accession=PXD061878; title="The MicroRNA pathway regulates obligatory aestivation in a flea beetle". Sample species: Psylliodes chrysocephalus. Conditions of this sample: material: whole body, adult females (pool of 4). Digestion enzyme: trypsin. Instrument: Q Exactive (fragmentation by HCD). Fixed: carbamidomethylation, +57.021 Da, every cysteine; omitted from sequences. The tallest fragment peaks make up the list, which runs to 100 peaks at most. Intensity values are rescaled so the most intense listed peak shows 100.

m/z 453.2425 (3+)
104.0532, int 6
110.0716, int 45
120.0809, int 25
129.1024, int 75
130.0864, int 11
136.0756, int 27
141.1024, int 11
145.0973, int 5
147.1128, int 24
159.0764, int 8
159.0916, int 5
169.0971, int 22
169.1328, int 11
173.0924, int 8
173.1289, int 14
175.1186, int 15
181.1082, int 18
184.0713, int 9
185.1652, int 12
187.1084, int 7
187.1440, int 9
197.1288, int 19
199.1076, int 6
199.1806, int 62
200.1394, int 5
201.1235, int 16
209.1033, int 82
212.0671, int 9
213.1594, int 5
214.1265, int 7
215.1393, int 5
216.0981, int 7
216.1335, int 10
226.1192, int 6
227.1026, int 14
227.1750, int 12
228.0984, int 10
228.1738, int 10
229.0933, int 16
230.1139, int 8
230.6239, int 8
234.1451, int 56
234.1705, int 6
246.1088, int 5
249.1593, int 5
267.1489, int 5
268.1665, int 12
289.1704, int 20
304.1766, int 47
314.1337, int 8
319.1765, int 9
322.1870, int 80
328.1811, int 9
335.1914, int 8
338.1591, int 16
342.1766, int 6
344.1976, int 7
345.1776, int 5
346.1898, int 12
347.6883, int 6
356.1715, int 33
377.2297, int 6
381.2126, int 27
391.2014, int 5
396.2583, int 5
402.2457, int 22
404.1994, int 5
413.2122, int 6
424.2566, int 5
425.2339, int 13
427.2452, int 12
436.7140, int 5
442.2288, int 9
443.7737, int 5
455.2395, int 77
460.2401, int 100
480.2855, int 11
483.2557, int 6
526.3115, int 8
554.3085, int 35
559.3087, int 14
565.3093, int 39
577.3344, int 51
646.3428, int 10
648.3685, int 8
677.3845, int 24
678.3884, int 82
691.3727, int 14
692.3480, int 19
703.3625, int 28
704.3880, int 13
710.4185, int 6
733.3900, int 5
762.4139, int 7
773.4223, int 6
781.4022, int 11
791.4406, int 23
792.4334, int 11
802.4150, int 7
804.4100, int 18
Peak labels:
147.1128: y1 +K
234.1451: y2 +S
460.2401: y4 +PE
230.6239: y4(2+)
559.3087: y5 +V
646.3428: y6 +S
703.3625: y7 +G
804.4100: y8 +T
209.1033: b2 +HA
356.1715: b3 +F
455.2395: b4 +V
554.3085: b5 +V
328.1811: b6(2+) +T
129.1024: y1-H2O
130.0864: y1-NH3
216.1335: y2-H2O
345.1776: y3-H2O
173.0924: y3-H2O(2+)
442.2288: y4-H2O
338.1591: b3-H2O
319.1765: b6-H2O(2+)
347.6883: b7-H2O(2+)
781.4022: b8-H2O
391.2014: b8-H2O(2+)
181.1082: a2
427.2452: a4
526.3115: a5
228.0984: int TGS-H2O
246.1088: int TGS
314.1337: int PES
110.0716: imm H
120.0809: imm F
Likeliest peptide: HAFVVTGSVPESK [firm]
Mods: none; Molecular formula: C61H96N16O19; Intensity explained: 44%; Species: Psylliodes chrysocephalus; Measured neutral mass: 1356.706 Da; Residues whose order the peaks leave open: H1-A2, P10-E11